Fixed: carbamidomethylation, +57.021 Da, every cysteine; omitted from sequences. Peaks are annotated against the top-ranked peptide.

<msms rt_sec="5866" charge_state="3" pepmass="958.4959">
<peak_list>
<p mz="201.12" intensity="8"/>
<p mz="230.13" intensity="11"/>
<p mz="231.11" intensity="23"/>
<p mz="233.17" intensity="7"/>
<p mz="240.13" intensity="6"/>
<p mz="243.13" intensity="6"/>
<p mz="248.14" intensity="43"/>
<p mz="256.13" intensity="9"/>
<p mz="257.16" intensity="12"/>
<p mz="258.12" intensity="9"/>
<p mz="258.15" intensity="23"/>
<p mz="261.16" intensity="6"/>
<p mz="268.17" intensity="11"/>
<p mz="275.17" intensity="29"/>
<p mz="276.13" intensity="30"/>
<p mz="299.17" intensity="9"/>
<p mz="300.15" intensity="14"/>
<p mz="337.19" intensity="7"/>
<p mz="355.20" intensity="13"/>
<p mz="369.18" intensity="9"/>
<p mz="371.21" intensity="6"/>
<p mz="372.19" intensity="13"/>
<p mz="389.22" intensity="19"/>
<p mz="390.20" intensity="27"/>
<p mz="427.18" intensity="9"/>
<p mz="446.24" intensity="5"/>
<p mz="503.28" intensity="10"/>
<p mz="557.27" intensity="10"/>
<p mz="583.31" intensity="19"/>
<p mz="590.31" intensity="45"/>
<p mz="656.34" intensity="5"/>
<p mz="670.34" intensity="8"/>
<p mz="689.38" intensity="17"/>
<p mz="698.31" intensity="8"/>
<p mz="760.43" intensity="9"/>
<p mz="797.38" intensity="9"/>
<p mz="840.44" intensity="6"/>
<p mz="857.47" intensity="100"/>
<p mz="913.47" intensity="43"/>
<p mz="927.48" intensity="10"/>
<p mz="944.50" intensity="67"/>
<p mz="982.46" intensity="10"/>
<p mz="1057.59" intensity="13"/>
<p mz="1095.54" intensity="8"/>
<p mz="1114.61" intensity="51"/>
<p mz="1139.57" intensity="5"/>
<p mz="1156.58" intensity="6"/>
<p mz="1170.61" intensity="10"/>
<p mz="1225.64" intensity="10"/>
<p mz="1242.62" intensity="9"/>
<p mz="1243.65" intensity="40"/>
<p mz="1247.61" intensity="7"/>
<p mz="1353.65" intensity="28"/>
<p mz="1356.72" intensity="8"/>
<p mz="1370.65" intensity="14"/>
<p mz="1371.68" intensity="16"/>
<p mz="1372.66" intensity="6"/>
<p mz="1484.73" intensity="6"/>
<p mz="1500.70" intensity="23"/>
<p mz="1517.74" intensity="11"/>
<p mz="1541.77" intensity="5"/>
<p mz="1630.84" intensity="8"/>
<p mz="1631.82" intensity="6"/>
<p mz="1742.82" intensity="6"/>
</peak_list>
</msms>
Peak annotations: 275.17 (y2), 390.20 (y3), 503.28 (y4), 590.31 (y5), 689.38 (y6), 760.43 (y7), 857.47 (y8), 1057.59 (y10), 1114.61 (y11), 1243.65 (y12), 1356.72 (y13), 276.13 (b2), 389.22 (b3), 446.24 (b4), 944.50 (b8), 1156.58 (b10), 1370.65 (b12), 1517.74 (b13), 1630.84 (b14), 257.16 (y2-H2O), 258.15 (y2-NH3), 840.44 (y8-NH3), 1225.64 (y12-H2O), 371.21 (b3-H2O), 372.19 (b3-NH3), 557.27 (b5-NH3), 656.34 (b6-NH3), 927.48 (b8-NH3), 1353.65 (b12-NH3), 1500.70 (b13-NH3), 1742.82 (b15-NH3), 248.14 (a2), 201.12 (int(LS)), 233.17 (int(FL-CO)), 243.13 (int(IE)), 256.13 (int(SPA)), 261.16 (int(FL)), 268.17 (int(PAV)), 299.17 (int(LGQ)), 300.15 (int(IEG)), 355.20 (int(GLSP)), 427.18 (int(PDVD)), 583.31 (int(PAVSID))
Suggested sequence: QFLGQVDRPDVDFIEGLSPAVSIDQK
ID confidence: 99%
Mods: none; Chemical formula: C128H201N33O42; Calculated mass: 2872.4607 Da; Explained intensity: 79%; Cleavages seen: 17 of 25; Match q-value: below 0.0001; Residues whose order the peaks leave open: Q1-F2, Q5-R8, P9-D10, V11-D12, L17-S18, Q25-K26

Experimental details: Source species: Microbacterium sp. Conditions of this sample: strain: HG3. The protease here was trypsin. These spectra were measured on Q Exactive HF.